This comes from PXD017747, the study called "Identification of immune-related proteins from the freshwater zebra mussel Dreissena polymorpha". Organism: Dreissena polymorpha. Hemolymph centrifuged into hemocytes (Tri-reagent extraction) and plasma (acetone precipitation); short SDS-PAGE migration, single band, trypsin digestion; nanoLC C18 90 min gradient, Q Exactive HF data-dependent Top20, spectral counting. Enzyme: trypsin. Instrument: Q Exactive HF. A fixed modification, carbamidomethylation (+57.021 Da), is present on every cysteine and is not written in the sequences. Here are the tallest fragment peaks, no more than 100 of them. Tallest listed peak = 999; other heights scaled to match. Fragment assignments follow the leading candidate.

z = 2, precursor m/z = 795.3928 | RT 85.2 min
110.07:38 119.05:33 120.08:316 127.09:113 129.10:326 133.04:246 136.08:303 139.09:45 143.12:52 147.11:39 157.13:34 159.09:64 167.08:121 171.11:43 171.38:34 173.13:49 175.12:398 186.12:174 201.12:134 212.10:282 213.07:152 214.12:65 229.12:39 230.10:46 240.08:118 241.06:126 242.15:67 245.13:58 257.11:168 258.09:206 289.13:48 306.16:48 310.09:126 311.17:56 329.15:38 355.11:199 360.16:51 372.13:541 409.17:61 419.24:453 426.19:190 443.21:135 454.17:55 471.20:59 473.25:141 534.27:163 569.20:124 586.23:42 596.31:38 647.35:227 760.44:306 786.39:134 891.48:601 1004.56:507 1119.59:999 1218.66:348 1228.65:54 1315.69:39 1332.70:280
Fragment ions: 175.12 = y1, 306.16 = y2, 419.24 = y3, 534.27 = y4, 647.35 = y5, 760.44 = y6, 891.48 = y7, 1004.56 = y8, 1119.59 = y9, 1218.66 = y10, 1332.70 = y11, 258.09 = b2, 372.13 = b3, 471.20 = b4, 586.23 = b5, 289.13 = y2-NH3, 240.08 = b2-H2O, 355.11 = b3-NH3, 454.17 = b4-NH3, 569.20 = b5-NH3, 133.04 = a1, 230.10 = a2, 443.21 = a4, 786.39 = precursor-H2O(2+), 186.12 = internal NV-CO, 201.12 = internal DI-CO, 212.10 = internal PN, 214.12 = internal NV, 229.12 = internal DI, 245.13 = internal IM, 311.17 = internal PNV, 329.15 = internal NVD, 360.16 = internal DIM, 473.25 = internal DIML
Likeliest peptide: CPNVDIMLLDIMR
Assignment confidence: 99%
Modifications: only the fixed ones
Chemical formula: C67H116N18O20S3
Monoisotopic mass: 1588.7775 Da
Error: -4.1 ppm
Cleavages seen: 11 of 12
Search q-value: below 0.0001
Measured neutral mass: 1588.771 Da
Stretches of unproven order: C1-P2